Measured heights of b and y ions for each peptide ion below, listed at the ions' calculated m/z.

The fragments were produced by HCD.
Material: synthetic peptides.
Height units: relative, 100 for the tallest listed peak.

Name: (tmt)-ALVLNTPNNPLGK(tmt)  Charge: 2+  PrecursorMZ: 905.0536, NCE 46
968.573 <5> "y7"; 871.520 <2> "y6"; 841.534 <4> "b6"; 757.477 <5> "y5"; 740.487 <22> "b5"; 643.434 <32> "y4"; 626.444 <23> "b4"; 546.381 <6> "y3"
513.360 <62> "b3"; 433.297 <29> "y2"; 414.291 <100> "b2"; 376.276 <14> "y1"; 301.207 <93> "b1"

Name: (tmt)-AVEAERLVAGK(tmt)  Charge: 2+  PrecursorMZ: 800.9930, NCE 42
885.499 <20> "b6"; 872.588 <14> "y6"; 729.398 <37> "b5"; 716.487 <26> "y5"; 603.403 <21> "y4"; 601.359 <9> "y9^2"; 600.355 <28> "b4"; 536.837 <23> "y8^2"
529.318 <75> "b3"; 504.334 <48> "y3"; 436.798 <18> "y6^2"; 433.297 <35> "y2"; 400.276 <45> "b2"; 376.276 <63> "y1"; 301.207 <100> "b1"

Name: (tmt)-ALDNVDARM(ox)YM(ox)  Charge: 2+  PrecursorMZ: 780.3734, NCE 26
1259.539 <3> "y10"; 1146.455 <3> "y9"; 1031.428 <17> "y8"; 928.494 <3> "b7"; 857.457 <100> "b6"; 818.317 <3> "y6"; 742.430 <5> "b5"; 703.290 <48> "y5"
697.850 <12> "b10^2"; 643.361 <4> "b4"; 616.319 <5> "b9^2"; 542.801 <7> "b8^2"; 529.318 <34> "b3"; 476.152 <2> "y3"; 414.291 <6> "b2"; 329.117 <3> "y2"
301.207 <7> "b1"; 166.053 <2> "y1"

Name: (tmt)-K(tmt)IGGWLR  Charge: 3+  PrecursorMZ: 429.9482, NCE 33
1000.634 <2> "b5"; 814.555 <2> "b4"; 701.409 <13> "y6"; 588.325 <17> "y5"; 587.428 <2> "b1"; 557.363 <40> "b6^2"; 531.304 <5> "y4"; 500.821 <100> "b5^2"
474.282 <1> "y3"; 407.781 <35> "b4^2"; 379.270 <5> "b3^2"; 350.760 <9> "b2^2"; 294.218 <21> "b1^2"; 288.203 <3> "y2"; 175.119 <69> "y1"

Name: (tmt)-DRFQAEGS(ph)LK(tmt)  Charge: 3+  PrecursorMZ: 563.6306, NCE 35
976.505 <7> "b6"; 847.462 <3> "b5"; 776.425 <5> "b4"; 672.847 <10> "y9^2"; 648.367 <16> "b3"; 517.267 <31> "b7^2"; 501.298 <11> "b2"; 489.360 <66> "y2"
488.756 <81> "b6^2"; 424.235 <19> "b5^2"; 388.716 <25> "b4^2"; 376.276 <100> "y1"; 345.197 <25> "b1"; 324.687 <16> "b3^2"; 251.153 <31> "b2^2"; 245.184 <3> "y2^2"

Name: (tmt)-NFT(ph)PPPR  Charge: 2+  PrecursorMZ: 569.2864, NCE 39
491.282 <8> "b2"; 466.277 <100> "y4"; 369.224 <8> "y3"; 344.213 <13> "b1"; 272.172 <8> "y2"; 175.119 <13> "y1"

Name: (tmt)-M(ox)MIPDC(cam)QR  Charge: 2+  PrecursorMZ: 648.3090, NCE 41
919.412 <20> "y7"; 833.410 <2> "b5"; 788.372 <12> "y6"; 675.288 <39> "y5"; 621.330 <7> "b3"; 578.235 <4> "y4"; 508.246 <11> "b2"; 463.208 <100> "y3"
377.206 <9> "b1"; 338.148 <4> "y5^2"; 303.178 <9> "y2"; 175.119 <48> "y1"

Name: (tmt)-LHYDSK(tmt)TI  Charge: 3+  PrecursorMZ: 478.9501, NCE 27
955.530 <8> "y6"; 792.466 <47> "y5"; 758.403 <10> "b4"; 677.440 <46> "y4"; 652.374 <14> "b7^2"; 601.850 <43> "b6^2"; 590.407 <18> "y3"; 480.313 <98> "b2"
423.221 <28> "b5^2"; 379.705 <100> "b4^2"; 343.254 <15> "b1"; 322.192 <21> "b3^2"; 240.660 <29> "b2^2"; 233.150 <22> "y2"; 132.102 <9> "y1"

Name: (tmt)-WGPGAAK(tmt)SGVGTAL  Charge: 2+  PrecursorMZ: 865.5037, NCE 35
1314.758 <33> "y13"; 1270.731 <4> "b9"; 1257.736 <17> "y12"; 1213.709 <6> "b8"; 1160.684 <7> "y11"; 1126.677 <5> "b7"; 1103.662 <5> "y10"; 1032.625 <11> "y9"
961.588 <13> "y8"; 799.956 <24> "b13^2"; 769.419 <15> "b6"; 764.438 <44> "b12^2"; 713.914 <33> "b11^2"; 698.382 <18> "b5"; 685.403 <33> "b10^2"; 657.883 <4> "y13^2"
635.869 <33> "b9^2"; 629.372 <4> "y12^2"; 627.345 <11> "b4"; 607.358 <17> "b8^2"; 604.330 <2> "y7"; 570.324 <1> "b3"; 563.842 <26> "b7^2"; 473.271 <51> "b2"
416.250 <100> "b1"; 361.208 <1> "y4"; 304.187 <1> "y3"; 203.139 <6> "y2"; 132.102 <2> "y1"

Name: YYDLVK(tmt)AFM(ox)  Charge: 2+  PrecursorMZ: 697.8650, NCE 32
1229.677 <14> "b8"; 1082.608 <38> "b7"; 1068.596 <63> "y7"; 1011.571 <48> "b6"; 953.569 <25> "y6"; 840.485 <62> "y5"; 741.417 <97> "y4"; 555.245 <14> "b4"
541.808 <5> "b7^2"; 442.161 <100> "b3"; 384.159 <10> "y3"; 327.134 <21> "b2"; 313.122 <31> "y2"; 166.053 <78> "y1"

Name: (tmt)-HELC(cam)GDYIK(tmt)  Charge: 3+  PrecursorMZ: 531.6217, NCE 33
1104.498 <5> "b7"; 984.502 <4> "y6"; 941.435 <23> "b6"; 826.408 <3> "b5"; 824.472 <15> "y5"; 769.386 <4> "b4"; 767.450 <7> "y4"; 652.423 <25> "y3"
609.356 <33> "b3"; 552.753 <4> "b7^2"; 496.272 <37> "b2"; 489.360 <61> "y2"; 471.221 <68> "b6^2"; 413.708 <6> "b5^2"; 385.197 <14> "b4^2"; 376.276 <100> "y1"
367.229 <15> "b1"; 326.715 <1> "y3^2"; 305.182 <9> "b3^2"; 248.639 <8> "b2^2"; 245.184 <2> "y2^2"

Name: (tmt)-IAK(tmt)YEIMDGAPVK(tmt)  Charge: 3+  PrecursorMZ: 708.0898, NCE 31
1059.607 <6> "y8"; 946.523 <21> "y7"; 890.508 <22> "y12^2"; 873.997 <7> "b12^2"; 854.989 <10> "y11^2"; 815.482 <17> "y6"; 775.936 <78> "b10^2"; 740.418 <35> "b9^2"
711.907 <100> "b8^2"; 700.456 <66> "y5"; 654.393 <34> "b7^2"; 643.434 <8> "y4"; 588.873 <44> "b6^2"; 572.397 <96> "y3"; 532.331 <67> "b5^2"; 475.344 <9> "y2"
467.810 <9> "b4^2"; 414.291 <4> "b2"; 386.278 <10> "b3^2"; 376.276 <60> "y1"; 343.254 <37> "b1"; 286.702 <13> "y3^2"

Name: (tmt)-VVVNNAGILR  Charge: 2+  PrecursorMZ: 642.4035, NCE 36
1109.688 <16> "b9"; 996.604 <26> "b8"; 955.568 <100> "y9"; 883.520 <81> "b7"; 856.500 <47> "y8"; 826.498 <19> "b6"; 757.432 <26> "y7"; 755.461 <26> "b5"
643.389 <10> "y6"; 641.418 <28> "b4"; 529.346 <8> "y5"; 527.375 <23> "b3"; 458.309 <7> "y4"; 428.307 <40> "b2"; 401.287 <1> "y3"; 329.239 <53> "b1"
288.203 <6> "y2"; 175.119 <47> "y1"

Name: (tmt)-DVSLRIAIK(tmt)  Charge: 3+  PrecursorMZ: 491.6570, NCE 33
673.481 <30> "y4"; 564.887 <90> "y8^2"; 560.397 <60> "y3"; 549.348 <20> "b8^2"; 531.298 <30> "b3"; 492.806 <20> "b7^2"; 489.360 <60> "y2"; 444.266 <10> "b2"
400.745 <70> "b5^2"; 376.276 <100> "y1"; 345.197 <30> "b1"